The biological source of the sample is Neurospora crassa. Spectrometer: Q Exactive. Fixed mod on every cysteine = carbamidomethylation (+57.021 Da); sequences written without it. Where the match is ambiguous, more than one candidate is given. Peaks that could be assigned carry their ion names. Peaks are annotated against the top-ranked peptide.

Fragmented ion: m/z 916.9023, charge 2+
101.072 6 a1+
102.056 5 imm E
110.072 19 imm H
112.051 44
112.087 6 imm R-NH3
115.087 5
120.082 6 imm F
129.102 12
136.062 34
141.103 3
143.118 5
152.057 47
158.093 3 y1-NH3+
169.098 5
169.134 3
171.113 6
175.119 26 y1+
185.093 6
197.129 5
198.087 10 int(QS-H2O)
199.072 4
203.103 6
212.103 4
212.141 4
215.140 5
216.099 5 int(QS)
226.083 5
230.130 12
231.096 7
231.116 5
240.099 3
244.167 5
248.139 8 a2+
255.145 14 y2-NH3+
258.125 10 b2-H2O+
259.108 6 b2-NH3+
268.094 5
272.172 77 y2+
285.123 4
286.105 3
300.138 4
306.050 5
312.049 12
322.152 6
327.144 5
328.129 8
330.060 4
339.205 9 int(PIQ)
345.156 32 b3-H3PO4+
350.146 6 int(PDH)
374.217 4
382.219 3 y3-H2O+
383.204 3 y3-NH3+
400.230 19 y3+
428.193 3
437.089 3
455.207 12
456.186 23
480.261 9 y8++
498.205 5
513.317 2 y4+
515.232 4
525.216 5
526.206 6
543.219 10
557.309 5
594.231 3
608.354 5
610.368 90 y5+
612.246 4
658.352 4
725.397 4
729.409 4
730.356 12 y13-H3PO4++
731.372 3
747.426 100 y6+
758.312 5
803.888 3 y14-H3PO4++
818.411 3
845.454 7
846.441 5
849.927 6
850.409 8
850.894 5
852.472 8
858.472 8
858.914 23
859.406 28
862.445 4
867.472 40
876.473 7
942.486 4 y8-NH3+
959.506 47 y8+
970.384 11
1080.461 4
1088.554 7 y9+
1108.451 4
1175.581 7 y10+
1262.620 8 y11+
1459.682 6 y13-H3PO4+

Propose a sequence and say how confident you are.
QFS(ph)QSSEPDHPIQPR, fairly high, 95%

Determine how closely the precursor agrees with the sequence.
Theory gives m/z 916.9018; the error is then +0.5 ppm.

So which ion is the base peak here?
m/z 747.426 corresponds to y6+, i.e. the last 6 residues (HPIQPR), charge 1+.